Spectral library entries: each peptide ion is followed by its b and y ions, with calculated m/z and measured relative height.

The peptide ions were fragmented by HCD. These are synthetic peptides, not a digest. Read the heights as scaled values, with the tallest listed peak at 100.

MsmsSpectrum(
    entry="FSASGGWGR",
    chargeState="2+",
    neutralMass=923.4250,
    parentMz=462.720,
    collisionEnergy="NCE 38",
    peaks={175.119: (32, "y1+"), 232.140: (15, "y2+"), 235.108: (33, "b2+"), 306.145: (2, "b3+"), 310.151: (1, "y6++"), 418.220: (11, "y3+"), 475.241: (23, "y4+"), 532.263: (67, "y5+"), 619.295: (100, "y6+"), 690.332: (97, "y7+"), 777.364: (79, "y8+")}
)

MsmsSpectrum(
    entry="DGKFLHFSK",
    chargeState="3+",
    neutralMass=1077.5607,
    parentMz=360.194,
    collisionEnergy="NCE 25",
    peaks={147.113: (30, "y1+"), 173.056: (9, "b2+"), 234.145: (44, "y2+"), 259.640: (44, "y4++"), 301.151: (11, "b3+"), 316.182: (24, "y5++"), 349.685: (43, "b6++"), 381.213: (100, "y3+"), 389.716: (87, "y6++"), 423.219: (13, "b7++"), 448.219: (28, "b4+"), 453.763: (28, "y7++"), 466.735: (20, "b8++"), 482.274: (52, "y8++"), 518.272: (50, "y4+"), 561.303: (26, "b5+"), 631.356: (17, "y5+"), 698.362: (19, "b6+"), 778.425: (20, "y6+")}
)

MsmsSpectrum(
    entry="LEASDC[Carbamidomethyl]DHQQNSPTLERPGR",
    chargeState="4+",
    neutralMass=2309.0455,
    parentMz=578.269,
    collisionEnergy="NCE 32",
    peaks={175.119: (1, "y1+"), 243.134: (20, "b2+"), 314.171: (2, "b3+"), 329.193: (2, "y3+"), 463.264: (4, "y8++"), 506.780: (3, "y9++"), 507.262: (8, "y13+++"), 545.605: (1, "y14+++"), 563.802: (4, "y10++"), 598.948: (12, "y15+++"), 627.831: (8, "y11++"), 637.291: (14, "y16+++"), 661.294: (1, "b17+++"), 666.301: (32, "y17+++"), 689.980: (100, "y18+++"), 691.860: (11, "y12++"), 732.994: (22, "y19+++"), 760.390: (11, "y13++"), 817.903: (4, "y14++"), 897.919: (3, "y15++"), 955.432: (3, "y16++"), 998.948: (3, "y17++")}
)